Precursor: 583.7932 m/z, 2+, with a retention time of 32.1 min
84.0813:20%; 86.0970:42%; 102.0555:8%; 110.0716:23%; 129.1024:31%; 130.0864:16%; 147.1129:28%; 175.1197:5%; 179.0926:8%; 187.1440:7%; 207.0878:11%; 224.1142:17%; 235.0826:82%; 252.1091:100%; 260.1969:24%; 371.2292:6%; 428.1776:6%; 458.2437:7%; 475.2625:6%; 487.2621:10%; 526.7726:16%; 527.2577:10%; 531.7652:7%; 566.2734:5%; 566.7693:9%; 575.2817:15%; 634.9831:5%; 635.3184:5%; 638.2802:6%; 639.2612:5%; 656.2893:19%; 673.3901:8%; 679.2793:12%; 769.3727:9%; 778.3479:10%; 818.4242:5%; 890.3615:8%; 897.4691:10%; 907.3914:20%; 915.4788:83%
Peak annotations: 147.1129 = y1, 260.1969 = y2, 673.3901 = y6, 915.4788 = y8, 458.2437 = y8²⁺, 526.7726 = y9²⁺, 252.1091 = b2, 679.2793 = b6, 778.3479 = b7, 907.3914 = b8, 129.1024 = y1-H2O, 130.0864 = y1-NH3, 371.2292 = y3-H2O, 897.4691 = y8-H2O, 235.0826 = b2-NH3, 890.3615 = b8-NH3, 224.1142 = a2, 575.2817 = p-NH3²⁺, 428.1776 = internal P(ox)EAN, 656.2893 = internal P(ox)EANVE, 84.0813 = Imm-K-NH3, 86.0970 = Imm-L/I, 102.0555 = Imm-E, 110.0716 = Imm-H
Candidates:
1. NHP(ox)EANVEIK | weak, 55%
Precursor neutral mass: 1165.572 Da

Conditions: Sample species: Segatella baroniae B14. Recorded for this sample: strain: B14; material: cells; medium: M2-B. Digestion protease: trypsin. The peptide ions were fragmented by HCD; the mass spectrometer was Q Exactive HF.